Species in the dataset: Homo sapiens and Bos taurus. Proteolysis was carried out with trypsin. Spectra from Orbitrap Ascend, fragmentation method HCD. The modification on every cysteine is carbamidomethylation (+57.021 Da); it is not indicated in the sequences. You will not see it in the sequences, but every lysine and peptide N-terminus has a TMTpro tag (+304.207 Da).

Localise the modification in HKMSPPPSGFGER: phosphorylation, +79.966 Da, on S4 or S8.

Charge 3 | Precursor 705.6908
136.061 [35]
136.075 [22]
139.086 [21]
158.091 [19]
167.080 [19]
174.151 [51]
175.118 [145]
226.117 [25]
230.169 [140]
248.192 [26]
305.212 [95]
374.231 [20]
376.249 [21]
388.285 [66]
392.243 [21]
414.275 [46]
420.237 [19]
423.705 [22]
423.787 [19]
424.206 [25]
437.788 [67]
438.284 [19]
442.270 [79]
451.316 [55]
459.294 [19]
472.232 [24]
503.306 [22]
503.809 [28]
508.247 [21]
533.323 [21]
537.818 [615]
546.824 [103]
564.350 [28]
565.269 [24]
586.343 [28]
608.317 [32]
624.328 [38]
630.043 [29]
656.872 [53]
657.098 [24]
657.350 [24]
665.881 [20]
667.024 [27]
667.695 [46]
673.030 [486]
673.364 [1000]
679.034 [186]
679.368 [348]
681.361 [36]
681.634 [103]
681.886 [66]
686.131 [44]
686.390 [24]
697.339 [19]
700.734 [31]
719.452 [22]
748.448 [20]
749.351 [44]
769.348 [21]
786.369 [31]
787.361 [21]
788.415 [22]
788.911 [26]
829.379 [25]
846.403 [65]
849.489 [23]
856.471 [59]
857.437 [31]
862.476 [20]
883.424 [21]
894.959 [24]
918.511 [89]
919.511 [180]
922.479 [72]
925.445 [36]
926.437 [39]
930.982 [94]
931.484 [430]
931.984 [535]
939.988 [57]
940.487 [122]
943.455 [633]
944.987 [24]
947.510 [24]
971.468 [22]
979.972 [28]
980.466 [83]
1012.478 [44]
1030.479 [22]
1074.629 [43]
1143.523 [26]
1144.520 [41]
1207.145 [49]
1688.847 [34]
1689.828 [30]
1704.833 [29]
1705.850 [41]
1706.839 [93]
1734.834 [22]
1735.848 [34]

So it is S4: HKMS[Phospho]PPPSGFGER. There is a fit between y7 at 749.351, y8 at 846.403 and y9 at 943.455 and S4, and none between y7 at 749.351, y8 at 846.403 and y9 at 943.455 and S8.

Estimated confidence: 99%
Peak annotations: y1-NH3 158.09, y1 175.12, cleaved tag 305.21, a1 414.28, y8 2+ 423.71, b2 2+ 437.79, b1 442.27, y9 2+ 472.23, b3 2+ 503.31, y4 508.25, b4-H3PO4 2+ 537.82, y5 565.27, b5-H3PO4 2+ 586.34, p-H3PO4 3+ 673.03, p-H3PO4 3+ 13C 673.36, y7 749.35, y12-H3PO4 2+ 788.42, y12-H3PO4 2+ 13C 788.91, y8-NH3 829.38, y8 846.40, y9-H2O 925.45, y9-NH3 926.44, y9 943.46, y10-H3PO4 1012.48, b4-H3PO4 1074.63, y11-H3PO4 1143.52